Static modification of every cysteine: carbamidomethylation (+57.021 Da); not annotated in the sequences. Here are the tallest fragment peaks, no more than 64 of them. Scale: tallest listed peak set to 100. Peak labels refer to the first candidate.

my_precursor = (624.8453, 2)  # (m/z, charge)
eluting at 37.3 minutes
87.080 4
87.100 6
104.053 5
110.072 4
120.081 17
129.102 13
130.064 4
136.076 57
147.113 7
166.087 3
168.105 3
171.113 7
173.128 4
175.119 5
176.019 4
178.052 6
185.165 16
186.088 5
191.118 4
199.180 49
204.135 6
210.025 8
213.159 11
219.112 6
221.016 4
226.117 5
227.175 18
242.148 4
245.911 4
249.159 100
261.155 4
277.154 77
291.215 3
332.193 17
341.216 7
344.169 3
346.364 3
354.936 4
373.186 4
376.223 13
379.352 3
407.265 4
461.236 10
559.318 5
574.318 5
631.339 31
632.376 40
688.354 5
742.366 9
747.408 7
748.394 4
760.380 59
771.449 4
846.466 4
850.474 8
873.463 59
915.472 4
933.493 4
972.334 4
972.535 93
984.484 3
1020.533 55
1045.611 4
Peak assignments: {"y1-H2O": 129.10, "imm. Y": 136.08, "y1": 147.11, "int. GL": 171.11, "int. IV-CO": 185.17, "int. GAG": 186.09, "y2": 204.14, "int. IV": 213.16, "a2": 249.16, "b2": 277.15, "y4": 332.19, "b3": 376.22, "y5": 461.24, "y6": 574.32, "y7": 631.34, "y8-H2O": 742.37, "y8": 760.38, "y9": 873.46, "y10": 972.54}
Assignment: YIVIEGLEGAGK (prob. 0.99)
Modifications: none | Calculated mass: 1247.6762 Da | Matched intensity: 63% | Bonds covered: 9 of 11 | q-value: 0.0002 | Neutral mass: 1247.676 Da

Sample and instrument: Cleaved with trypsin. Analysis was carried out on Q Exactive Plus.